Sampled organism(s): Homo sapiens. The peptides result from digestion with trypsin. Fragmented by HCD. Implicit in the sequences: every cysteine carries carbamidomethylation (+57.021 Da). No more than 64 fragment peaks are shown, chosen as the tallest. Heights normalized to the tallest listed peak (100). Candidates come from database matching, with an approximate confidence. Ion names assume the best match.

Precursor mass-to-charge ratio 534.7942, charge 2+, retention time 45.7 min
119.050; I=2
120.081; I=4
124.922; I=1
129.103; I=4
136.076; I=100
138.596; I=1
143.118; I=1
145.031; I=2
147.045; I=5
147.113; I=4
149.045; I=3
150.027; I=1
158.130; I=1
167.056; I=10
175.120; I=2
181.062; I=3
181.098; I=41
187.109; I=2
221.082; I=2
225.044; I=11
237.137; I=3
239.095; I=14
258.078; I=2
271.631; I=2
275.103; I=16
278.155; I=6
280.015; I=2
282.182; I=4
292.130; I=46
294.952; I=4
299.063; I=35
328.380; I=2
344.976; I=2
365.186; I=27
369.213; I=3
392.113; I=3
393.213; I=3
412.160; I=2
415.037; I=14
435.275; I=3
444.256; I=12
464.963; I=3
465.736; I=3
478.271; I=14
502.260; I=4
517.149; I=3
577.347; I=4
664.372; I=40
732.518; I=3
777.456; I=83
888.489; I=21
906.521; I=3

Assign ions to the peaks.
147.113 y(1); 278.155 y(2); 365.186 y(3); 478.271 y(4); 664.372 y(6); 777.456 y(7); 292.130 b(2); 129.103 y(1)-H2O; 888.489 y(8)-NH3; 444.256 y(8)-H2O++; 275.103 b(2)-NH3; 187.109 internal-SV; 136.076 imm(Y)

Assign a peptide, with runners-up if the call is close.
YQLSVLSMK (0.99)